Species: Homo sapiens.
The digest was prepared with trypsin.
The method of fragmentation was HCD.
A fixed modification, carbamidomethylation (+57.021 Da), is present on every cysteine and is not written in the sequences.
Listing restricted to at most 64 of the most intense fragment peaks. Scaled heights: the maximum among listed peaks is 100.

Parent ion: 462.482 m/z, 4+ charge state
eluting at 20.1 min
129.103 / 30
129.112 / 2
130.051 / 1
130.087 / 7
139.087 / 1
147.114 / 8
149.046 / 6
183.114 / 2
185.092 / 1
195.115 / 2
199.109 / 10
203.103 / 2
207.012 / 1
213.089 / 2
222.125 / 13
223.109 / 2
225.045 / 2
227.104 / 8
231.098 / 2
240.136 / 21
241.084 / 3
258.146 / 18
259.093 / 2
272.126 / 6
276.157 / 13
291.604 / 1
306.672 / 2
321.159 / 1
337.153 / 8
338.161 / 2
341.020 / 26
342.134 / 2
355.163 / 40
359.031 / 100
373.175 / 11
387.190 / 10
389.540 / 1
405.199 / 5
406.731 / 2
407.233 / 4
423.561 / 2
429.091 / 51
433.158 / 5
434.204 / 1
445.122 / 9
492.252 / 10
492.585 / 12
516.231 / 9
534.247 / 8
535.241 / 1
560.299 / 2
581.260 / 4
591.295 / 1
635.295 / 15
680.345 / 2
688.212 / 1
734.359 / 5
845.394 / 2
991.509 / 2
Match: EKDPEEKKEVTEEEK (prob. 0.99)
Molecular formula: C77H127N19O33 | Source protein: Histone deacetylase 1 (HDAC1, Q13547) | Location: 450-464 | Observed mass: 1845.899 Da | Residues the ladder does not order: E1-K2, P4-E6, K8-E9
Peak annotations: y1 147.114 | y2 276.157 | y3 405.199 | y3²⁺ 203.103 | y4 534.247 | y5 635.295 | y6 734.359 | y8 991.509 | y9²⁺ 560.299 | y12³⁺ 492.252 | b2 258.146 | b3 373.175 | y1-H2O 129.103 | y1-NH3 130.087 | y3-H2O 387.190 | y4-H2O 516.231 | y7-H2O 845.394 | y11-H2O²⁺ 680.345 | b2-H2O 240.136 | b3-H2O 355.163 | b4-NH3²⁺ 227.104 | b5-H2O 581.260 | int(DPE) 342.134 | y12³⁺+i 492.585